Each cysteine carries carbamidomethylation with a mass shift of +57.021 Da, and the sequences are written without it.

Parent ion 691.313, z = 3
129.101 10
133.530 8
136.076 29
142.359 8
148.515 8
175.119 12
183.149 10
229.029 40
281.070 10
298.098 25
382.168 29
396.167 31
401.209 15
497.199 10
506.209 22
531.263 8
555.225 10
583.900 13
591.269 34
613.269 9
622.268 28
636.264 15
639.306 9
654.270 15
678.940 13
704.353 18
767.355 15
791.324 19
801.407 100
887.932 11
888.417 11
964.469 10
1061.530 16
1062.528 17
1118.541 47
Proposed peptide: CHLQDHYGPYPLAESER 99%
Elemental formula: C90H130N26O29S; Monoisotopic mass: 2070.9218 Da; Share of listed intensity explained: 68%; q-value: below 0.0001; Protein match: Connector enhancer of kinase suppressor of ras 2 (CNKSR2, Q8WXI2); Position in protein: 815-831; Neutral mass: 2070.917 Da; Order not shown by the fragments: C1-H2, L3-Q4, A13-E16
Fragment annotation:
ion	m/z
y(1)	175.119
y(5)	591.269
y(6)	704.353
y(7)	801.407
y(7)++	401.209
y(8)	964.469
y(9)	1061.530
y(9)++	531.263
y(10)	1118.541
y(13)++	767.355
y(15)++	887.932
b(2)	298.098
b(5)	654.270
b(6)	791.324
b(6)++	396.167
b(8)++	506.209
b(10)++	636.264
b(8)-H2O++	497.199
Y immonium	136.076
y(9) isotope	1062.528

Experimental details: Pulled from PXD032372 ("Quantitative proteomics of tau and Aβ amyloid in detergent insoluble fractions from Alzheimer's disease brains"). In terms of species, the sample is from Homo sapiens. Sample details: material: frontal cortex; clinical group: Alzheimer's disease. Enzymatic digestion was performed using trypsin. The peptide ions were fragmented by HCD; the mass spectrometer was Orbitrap Eclipse.